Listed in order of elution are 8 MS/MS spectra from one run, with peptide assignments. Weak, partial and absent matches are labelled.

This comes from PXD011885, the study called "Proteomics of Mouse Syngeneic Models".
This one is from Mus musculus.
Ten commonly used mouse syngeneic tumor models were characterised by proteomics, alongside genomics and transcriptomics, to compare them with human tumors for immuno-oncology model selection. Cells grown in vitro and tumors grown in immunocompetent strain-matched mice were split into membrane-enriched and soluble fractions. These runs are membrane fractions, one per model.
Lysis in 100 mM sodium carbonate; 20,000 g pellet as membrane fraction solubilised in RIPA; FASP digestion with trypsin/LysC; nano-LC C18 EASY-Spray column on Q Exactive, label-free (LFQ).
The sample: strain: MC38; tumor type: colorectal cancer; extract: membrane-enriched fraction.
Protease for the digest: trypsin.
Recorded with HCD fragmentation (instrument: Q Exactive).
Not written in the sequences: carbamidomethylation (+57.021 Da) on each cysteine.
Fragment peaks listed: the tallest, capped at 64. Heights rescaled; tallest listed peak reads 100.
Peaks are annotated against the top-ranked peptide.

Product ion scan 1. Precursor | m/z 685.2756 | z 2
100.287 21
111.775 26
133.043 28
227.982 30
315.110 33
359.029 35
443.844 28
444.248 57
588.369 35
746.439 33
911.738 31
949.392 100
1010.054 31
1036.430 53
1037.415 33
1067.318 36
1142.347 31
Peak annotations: 444.248 -> y4+; 949.392 -> y8+; 1036.430 -> y9+; 315.110 -> b3-H2O+; 133.043 -> C(cam) immonium
Possible peptides:
  ATCSSEECPAEK at M+1 (strong)

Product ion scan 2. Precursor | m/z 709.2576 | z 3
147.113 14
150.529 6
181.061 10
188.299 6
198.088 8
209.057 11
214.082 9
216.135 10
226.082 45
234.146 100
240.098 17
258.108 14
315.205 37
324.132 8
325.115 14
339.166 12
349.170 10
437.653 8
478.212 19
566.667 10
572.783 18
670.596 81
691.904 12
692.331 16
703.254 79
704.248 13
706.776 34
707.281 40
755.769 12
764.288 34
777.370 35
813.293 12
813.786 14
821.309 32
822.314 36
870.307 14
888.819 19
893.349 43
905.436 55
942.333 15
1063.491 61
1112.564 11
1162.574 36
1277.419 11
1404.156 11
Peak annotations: 147.113 -> y1+; 234.146 -> y2+; 349.170 -> y3+; 478.212 -> y4+; 707.281 -> y6+; 822.314 -> y7+; 755.769 -> y12++; 813.293 -> y13++; 870.307 -> y14++; 942.333 -> y16++; 216.135 -> y2-H2O+; 706.776 -> y12-H3PO4++; 764.288 -> y13-H3PO4++; 821.309 -> y14-H3PO4++; 893.349 -> y16-H3PO4++; 226.082 -> b2-NH3+; 703.254 -> prec-H2O+++
Possible peptides:
  QNGSNDS(+79.97)DRYSDNDEDSK (moderate)
  QNGSNDSDRYS(+79.97)DNDEDSK (very weak)

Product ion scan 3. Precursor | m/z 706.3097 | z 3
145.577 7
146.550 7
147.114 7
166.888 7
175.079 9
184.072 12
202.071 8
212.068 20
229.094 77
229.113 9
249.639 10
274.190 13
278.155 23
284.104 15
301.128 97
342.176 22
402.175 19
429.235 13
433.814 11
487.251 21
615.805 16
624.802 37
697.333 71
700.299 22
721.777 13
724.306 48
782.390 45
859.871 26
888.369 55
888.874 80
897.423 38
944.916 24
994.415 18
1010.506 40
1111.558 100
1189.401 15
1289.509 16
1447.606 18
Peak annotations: 147.114 -> y1+; 487.251 -> y4+; 1447.606 -> y12+; 724.306 -> y12++; 859.871 -> y15++; 888.369 -> y16++; 944.916 -> y17++; 229.094 -> b2+; 342.176 -> b3+; 212.068 -> b2-NH3+; 700.299 -> prec-H2O+++; 888.874 -> y16++ isotope
Possible peptides:
  NNLGAEAPHQN(+0.98)GECHPNEK (strong)

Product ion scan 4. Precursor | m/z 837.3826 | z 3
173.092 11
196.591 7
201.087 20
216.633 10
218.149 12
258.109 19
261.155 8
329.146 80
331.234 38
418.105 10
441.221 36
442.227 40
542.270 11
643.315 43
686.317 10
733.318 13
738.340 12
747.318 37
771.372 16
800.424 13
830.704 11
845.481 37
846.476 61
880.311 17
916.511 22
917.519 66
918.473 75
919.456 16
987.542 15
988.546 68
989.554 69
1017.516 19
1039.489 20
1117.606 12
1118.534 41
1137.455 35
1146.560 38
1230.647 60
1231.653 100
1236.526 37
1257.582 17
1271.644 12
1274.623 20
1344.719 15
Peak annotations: 261.155 -> y2+; 542.270 -> y5+; 643.315 -> y6+; 771.372 -> y7+; 1017.516 -> y9+; 1146.560 -> y10+; 1274.623 -> y11+; 880.311 -> b7+; 1137.455 -> b10+; 1236.526 -> b11+; 747.318 -> b13++; 1257.582 -> y11-NH3+; 441.221 -> b4-H3PO4+; 1039.489 -> b10-H3PO4+
Possible peptides:
  RSQS(+79.97)PEDLSGVQEVFQTSGHNK (moderate)
  RS(+79.97)QSPEDLSGVQEVFQTSGHNK (very weak)

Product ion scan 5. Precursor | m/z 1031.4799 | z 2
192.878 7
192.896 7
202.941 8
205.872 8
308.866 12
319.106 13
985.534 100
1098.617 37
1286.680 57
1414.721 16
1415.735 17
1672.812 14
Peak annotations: 985.534 -> y9+; 1098.617 -> y10+; 1286.680 -> y12+; 1414.721 -> y13+; 1672.812 -> y15+; 319.106 -> b3+; 1415.735 -> y13+ isotope
Possible peptides:
  SCAAEEQGMLPEDLSGVIR (strong)

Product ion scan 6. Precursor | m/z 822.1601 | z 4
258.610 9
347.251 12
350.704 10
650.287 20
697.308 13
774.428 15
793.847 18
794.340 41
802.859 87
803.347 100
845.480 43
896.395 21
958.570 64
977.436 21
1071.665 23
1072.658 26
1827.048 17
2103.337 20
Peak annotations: 650.287 -> y6+; 697.308 -> y12++; 802.859 -> y14++; 977.436 -> y17++; 845.480 -> b7+; 958.570 -> b8+; 1071.665 -> b9+; 793.847 -> y14-H2O++; 794.340 -> y14-NH3++
Possible peptides:
  RIVLFDTLLEEYSVPNKDNQEESGMEAR at M+3 (moderate)
  RIVLFDTLLEEYSVPN(+0.98)KDNQEESGMEAR at M+2 (very weak)

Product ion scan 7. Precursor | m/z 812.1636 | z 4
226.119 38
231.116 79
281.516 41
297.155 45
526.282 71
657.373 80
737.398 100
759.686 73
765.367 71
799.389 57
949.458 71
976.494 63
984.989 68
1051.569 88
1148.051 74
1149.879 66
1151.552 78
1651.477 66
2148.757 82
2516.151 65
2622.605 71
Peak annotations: 1151.552 -> y9+; 949.458 -> y16++; 984.989 -> y17++; 1148.051 -> y20++; 799.389 -> y21+++; 231.116 -> b2+; 737.398 -> b7+
Possible peptides:
  VMAPPLQITPQTATVAFDNVHFEYIEGQ(+0.98)K (weak)
  VMAPPLQITPQTATVAFDN(+0.98)VHFEYIEGQK (very weak)

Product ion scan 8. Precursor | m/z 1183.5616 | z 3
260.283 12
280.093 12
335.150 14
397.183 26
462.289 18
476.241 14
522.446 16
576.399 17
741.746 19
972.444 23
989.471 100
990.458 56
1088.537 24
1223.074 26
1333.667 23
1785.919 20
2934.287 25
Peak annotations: 335.150 -> y2+; 989.471 -> y8+; 1088.537 -> y9+; 1333.667 -> y12+; 972.444 -> y8-NH3+; 397.183 -> internal-PNNA
Possible peptides:
  MSPWDMELIPNNAVFPEELGTSVPLTDVECR at M+2 (very weak)
  MSPWDMELIPN(+0.98)NAVFPEELGTSVPLTDVECR at M+1 (very weak)
  MSPWDMELIPNN(+0.98)AVFPEELGTSVPLTDVECR at M+1 (very weak)